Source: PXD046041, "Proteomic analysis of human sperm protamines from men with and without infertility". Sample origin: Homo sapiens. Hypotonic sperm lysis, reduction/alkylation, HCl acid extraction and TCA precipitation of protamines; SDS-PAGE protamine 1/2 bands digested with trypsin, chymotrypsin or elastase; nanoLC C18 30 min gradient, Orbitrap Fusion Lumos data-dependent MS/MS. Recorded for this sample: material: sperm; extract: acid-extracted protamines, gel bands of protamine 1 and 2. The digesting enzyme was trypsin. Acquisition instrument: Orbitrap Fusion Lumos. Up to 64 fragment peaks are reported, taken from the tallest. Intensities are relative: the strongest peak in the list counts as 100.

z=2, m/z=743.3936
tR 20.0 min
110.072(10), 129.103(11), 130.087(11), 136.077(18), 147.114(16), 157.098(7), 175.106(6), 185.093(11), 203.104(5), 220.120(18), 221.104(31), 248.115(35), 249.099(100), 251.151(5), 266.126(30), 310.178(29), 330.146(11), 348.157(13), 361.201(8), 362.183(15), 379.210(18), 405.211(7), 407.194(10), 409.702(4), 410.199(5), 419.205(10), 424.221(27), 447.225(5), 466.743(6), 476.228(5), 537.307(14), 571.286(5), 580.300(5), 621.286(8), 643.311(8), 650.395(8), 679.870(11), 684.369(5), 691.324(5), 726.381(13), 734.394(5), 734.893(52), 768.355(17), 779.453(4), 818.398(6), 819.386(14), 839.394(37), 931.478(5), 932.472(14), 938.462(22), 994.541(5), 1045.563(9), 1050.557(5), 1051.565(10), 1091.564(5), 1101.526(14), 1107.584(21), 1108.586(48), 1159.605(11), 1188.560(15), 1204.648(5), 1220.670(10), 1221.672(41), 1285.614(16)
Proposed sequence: QHLGGSQQLLNYK
P(correct): 99%
Other possibilities: nothing close
Molecular formula: C65H104N20O20 | Calculated mass: 1484.7736 Da | Matched intensity: 49% | Bond coverage: 8 of 12 | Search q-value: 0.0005
Matched peaks:
* 249.099 = b2-NH3+
* 248.115 = b2-H2O+
* 266.126 = b2+
* 310.178 = y2+
* 424.221 = y3+
* 1107.584 = y10+
* 379.210 = b3+
* 136.077 = Imm-Y
* 147.114 = y1+
* 362.183 = b3-NH3+
* 537.307 = y4+
* 819.386 = b8-NH3+
* 932.472 = b9-NH3+
* 130.087 = y1-NH3+
* 129.103 = y1-H2O+
* 1220.670 = y11+
* 419.205 = b4-NH3+
* 407.194 = y3-NH3+
* 110.072 = Imm-H
* 650.395 = y5+
* 361.201 = b3-H2O+
* 818.398 = b8-H2O+
* 691.324 = b7-NH3+
* 931.478 = b9-H2O+
* 734.394 = precursor-H2O++
* 580.300 = b11-NH3++
* 251.151 = int(HL)
* 1050.557 = y9+
* 476.228 = b5-NH3+
* 409.702 = b8-H2O++